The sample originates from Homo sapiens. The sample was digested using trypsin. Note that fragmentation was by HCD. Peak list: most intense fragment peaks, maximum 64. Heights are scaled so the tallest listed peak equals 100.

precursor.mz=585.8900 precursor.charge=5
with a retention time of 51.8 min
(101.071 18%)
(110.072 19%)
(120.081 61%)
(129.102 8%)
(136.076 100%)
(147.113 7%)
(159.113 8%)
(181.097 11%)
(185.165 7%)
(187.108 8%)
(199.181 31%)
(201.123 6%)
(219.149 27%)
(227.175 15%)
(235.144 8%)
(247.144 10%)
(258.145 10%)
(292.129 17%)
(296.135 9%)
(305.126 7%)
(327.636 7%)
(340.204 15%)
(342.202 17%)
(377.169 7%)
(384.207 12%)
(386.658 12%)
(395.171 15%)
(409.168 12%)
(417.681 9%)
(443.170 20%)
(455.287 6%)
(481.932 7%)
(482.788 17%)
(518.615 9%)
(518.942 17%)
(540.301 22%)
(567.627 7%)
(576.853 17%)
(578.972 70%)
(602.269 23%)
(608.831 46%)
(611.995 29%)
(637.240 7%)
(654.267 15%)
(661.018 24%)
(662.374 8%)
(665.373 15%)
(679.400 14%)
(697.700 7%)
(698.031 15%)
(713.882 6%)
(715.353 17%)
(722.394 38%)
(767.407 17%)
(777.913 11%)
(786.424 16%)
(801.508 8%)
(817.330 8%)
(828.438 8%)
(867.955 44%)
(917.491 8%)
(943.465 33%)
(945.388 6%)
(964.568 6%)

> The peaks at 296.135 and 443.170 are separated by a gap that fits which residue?
Observed difference: 147.035. Matching residue: methionine (M) with oxidation. Residue mass: 147.035.

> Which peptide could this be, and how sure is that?
1) TGHM[Oxidation]PNYQFVYQNLHDVSVPGPRPR	99%

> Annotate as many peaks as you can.
679.400 → y(6)
340.204 → y(6)++
964.568 → y(9)
482.788 → y(9)++
540.301 → y(10)++
608.831 → y(11)++
665.373 → y(12)++
722.394 → y(13)++
481.932 → y(13)+++
786.424 → y(14)++
867.955 → y(15)++
578.972 → y(15)+++
917.491 → y(16)++
611.995 → y(16)+++
661.018 → y(17)+++
296.135 → b(3)
443.170 → b(4)
654.267 → b(6)
327.636 → b(6)++
817.330 → b(7)
409.168 → b(7)++
945.388 → b(8)
662.374 → y(6)-NH3
713.882 → y(13)-NH3++
777.913 → y(14)-NH3++
637.240 → b(6)-NH3
159.113 → internal-VS-CO
187.108 → internal-VS
219.149 → internal-FV-CO
247.144 → internal-FV
292.129 → internal-YQ
101.071 → imm. Q
110.072 → imm. H
120.081 → imm. F
136.076 → imm. Y

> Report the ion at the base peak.
m/z 136.076, ion imm. Y, the immonium ion of tyrosine.

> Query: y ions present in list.
y6, y9, y10, y11, y12, y13, y14, y15, y16 and y17.

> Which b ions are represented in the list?
b3, b4, b6, b7 and b8.